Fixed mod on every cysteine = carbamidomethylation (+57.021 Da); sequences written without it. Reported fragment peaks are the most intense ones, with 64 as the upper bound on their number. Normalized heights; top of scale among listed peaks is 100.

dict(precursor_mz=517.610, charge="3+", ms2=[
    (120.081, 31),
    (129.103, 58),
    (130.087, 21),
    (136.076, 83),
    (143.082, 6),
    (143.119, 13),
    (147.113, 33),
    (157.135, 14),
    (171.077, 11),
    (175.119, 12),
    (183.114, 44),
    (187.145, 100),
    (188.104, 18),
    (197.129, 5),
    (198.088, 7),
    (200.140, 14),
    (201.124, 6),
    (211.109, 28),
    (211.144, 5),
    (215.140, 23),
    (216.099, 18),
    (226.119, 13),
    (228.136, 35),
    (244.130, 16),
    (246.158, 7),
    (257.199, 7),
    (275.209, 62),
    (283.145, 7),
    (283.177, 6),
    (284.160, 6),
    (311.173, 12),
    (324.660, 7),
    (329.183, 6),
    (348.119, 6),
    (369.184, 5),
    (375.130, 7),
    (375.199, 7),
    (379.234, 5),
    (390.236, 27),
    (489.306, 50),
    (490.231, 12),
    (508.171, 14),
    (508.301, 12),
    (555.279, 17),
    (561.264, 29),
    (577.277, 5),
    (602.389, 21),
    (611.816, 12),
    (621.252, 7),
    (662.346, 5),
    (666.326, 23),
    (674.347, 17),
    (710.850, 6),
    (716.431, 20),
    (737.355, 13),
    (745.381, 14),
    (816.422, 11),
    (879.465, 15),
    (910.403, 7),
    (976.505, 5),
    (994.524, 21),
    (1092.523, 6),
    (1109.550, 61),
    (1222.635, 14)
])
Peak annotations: y1 (147.113), y2 (275.209), y3 (390.236), y4 (489.306), y5 (602.389), y6 (716.431), y8 (994.524), y9 (1109.550), y9++ (555.279), y10 (1222.635), y10++ (611.816), y11++ (662.346), b2 (228.136), b3 (329.183), y1-H2O (129.103), y1-NH3 (130.087), y2-H2O (257.199), y8-H2O (976.505), y9-NH3 (1092.523), y12-NH3++ (710.850), b2-NH3 (211.109), b3-H2O (311.173), a2 (200.140), int(TL-CO) (187.145), int(NT-CO) (188.104), int(TL-H2O) (197.129), int(NT-H2O) (198.088), int(TL) (215.140), int(NT) (216.099), int(DK) (244.130), int(DS[Formyl]YN) (508.171), imm Y (136.076)
Best candidate: LNTLDS[Formyl]YNIVDKK
Confidence: very likely
Monoisotopic mass: 1549.7988 Da | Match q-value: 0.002 | Neutral mass: 1549.808 Da | Order not shown by the fragments: L1-N2, S6-Y7

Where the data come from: organism=Arabidopsis thaliana. Conditions of this sample: strain: Col-0; genotype: wild type; material: seedlings (cotyledons); treatment: lincomycin; time: 6 days after sowing; extract: soluble protein fraction. The protease here was trypsin. For these measurements the instrument was Q Exactive.